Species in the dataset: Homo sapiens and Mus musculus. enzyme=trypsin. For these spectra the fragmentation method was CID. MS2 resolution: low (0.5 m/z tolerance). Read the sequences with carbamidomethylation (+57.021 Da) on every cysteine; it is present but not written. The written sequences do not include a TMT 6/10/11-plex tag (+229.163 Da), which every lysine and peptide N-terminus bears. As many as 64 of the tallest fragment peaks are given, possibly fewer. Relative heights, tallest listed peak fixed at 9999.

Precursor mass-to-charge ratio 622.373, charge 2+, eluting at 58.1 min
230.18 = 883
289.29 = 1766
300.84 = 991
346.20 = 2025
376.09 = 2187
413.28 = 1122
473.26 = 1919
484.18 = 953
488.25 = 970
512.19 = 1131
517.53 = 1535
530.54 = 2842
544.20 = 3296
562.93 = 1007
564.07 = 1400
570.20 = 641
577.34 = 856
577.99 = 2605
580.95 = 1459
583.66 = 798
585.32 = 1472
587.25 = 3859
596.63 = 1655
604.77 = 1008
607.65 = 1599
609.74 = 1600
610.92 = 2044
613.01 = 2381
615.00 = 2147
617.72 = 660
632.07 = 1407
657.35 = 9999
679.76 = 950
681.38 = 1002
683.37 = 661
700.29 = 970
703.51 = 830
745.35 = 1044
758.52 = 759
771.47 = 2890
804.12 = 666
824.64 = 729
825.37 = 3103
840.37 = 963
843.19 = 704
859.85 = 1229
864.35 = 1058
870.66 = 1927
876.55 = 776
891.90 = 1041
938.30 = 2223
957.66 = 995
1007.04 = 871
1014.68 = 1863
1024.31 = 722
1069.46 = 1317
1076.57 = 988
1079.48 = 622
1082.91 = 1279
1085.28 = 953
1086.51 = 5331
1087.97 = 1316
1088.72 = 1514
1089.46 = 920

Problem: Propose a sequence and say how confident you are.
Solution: GSVALPAIMR 0.99

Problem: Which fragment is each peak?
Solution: 346.20 = a2; 473.26 = b3; 544.20 = b4; 570.20 = y5-NH3; 587.25 = y5; 657.35 = b5; 683.37 = y6-NH3; 700.29 = y6; 771.47 = y7; 825.37 = b7; 870.66 = y8; 957.66 = y9; 1069.46 = b9